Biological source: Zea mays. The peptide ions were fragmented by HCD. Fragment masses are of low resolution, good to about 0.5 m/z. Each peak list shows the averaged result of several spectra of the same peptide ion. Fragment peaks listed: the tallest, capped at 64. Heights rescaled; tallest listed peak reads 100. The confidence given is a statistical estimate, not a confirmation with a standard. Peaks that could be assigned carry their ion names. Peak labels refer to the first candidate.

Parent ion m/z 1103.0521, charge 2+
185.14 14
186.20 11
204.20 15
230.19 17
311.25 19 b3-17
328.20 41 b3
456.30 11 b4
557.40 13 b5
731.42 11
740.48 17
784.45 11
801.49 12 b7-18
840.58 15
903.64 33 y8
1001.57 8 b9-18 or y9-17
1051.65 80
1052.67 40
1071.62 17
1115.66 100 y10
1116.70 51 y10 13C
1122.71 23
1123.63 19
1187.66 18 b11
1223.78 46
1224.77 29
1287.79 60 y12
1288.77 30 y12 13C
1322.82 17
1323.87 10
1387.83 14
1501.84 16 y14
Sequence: NNVQTFDVTAPDVGVINM[+15.9949]VR (prob. 0.90)
PTMs: oxidation on M18; Chemical formula: C94H153N27O32S; Share of listed intensity explained: 50%; Order not shown by the fragments: N1-V3, D7-V8, T9-A10, V13-R20